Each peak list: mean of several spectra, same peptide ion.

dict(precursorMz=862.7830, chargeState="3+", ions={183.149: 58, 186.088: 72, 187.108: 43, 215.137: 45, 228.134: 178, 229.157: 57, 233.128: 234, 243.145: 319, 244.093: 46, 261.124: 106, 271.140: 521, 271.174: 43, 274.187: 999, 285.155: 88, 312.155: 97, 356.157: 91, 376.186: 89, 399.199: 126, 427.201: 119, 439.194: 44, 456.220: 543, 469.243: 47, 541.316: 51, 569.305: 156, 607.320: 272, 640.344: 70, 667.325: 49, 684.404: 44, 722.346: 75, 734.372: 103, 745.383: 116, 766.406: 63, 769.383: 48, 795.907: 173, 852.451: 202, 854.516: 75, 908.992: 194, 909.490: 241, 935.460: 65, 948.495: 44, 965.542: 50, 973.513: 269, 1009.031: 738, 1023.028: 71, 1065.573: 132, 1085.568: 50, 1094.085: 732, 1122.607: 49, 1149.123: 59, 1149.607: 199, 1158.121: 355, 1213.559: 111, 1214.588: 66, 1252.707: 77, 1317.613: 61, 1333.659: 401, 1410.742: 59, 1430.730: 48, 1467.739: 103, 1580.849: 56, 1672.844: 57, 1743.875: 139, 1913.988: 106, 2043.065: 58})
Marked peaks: {"228.134": "b3", "274.187": "y2", "285.155": "int(VQG)", "607.320": "y5", "722.346": "y6", "745.383": "y13++", "795.907": "y14++", "852.451": "y15++", "908.992": "y16++", "909.490": "y16++ iso1", "935.460": "y8", "1333.659": "y12"}
Sequences that fit: {"GAVQGIAE(+43.99)LITRPGLMNVDFADVR": "90%"}
Calculated monoisotopic mass: 2585.3272 Da
Share of listed intensity explained: 30%
Protein: Cell division protein FtsZ (ftsZ, P0A9A6)
Protein positions: 191-214

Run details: The sample analysed here came from Escherichia coli. Fragment ions were generated by HCD.